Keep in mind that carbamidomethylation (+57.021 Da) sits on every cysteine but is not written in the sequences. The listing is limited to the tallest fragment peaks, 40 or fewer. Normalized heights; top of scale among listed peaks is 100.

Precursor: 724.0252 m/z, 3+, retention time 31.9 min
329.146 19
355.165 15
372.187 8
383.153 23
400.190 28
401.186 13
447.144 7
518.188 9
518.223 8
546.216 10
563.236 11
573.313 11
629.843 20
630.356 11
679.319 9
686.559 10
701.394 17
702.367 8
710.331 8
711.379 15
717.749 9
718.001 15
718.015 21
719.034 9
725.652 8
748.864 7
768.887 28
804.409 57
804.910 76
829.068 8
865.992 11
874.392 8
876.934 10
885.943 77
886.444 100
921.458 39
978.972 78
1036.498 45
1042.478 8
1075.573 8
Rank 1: VNDAYADYLAMNKPSQLTR
Certainty: 0.99
Other candidates: none found
Calculated monoisotopic mass: 2169.0525 Da; Matched intensity: 75%; Bonds covered: 9 of 18; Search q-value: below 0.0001; Neutral mass: 2169.054 Da; Order not fixed by the main ion series: V1-N2, A10-K13, P14-R19
Interpreted peaks: 701.394 [y6], 573.313 [y10^2], 629.843 [y11^2], 711.379 [y12^2], 768.887 [y13^2], 804.409 [y14^2], 885.943 [y15^2], 921.458 [y16^2], 978.972 [y17^2], 329.146 [b3], 400.190 [b4], 563.236 [b5], 702.367 [y12-18^2], 876.934 [y15-18^2], 383.153 [b4-17], 546.216 [b5-17], 372.187 [a4], 718.015 [precursor-18^3], 804.910 [y14^2+i], 886.444 [y15^2+i]

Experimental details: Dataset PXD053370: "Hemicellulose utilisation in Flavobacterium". Origin (species): Flavobacterium sp. F52. Sample conditions: strain: DSM2064 (UW101); material: whole cells; medium: minimal A medium with xyloglucan. Digestion enzyme: trypsin. The mass spectrometer used for acquisition was Orbitrap Fusion.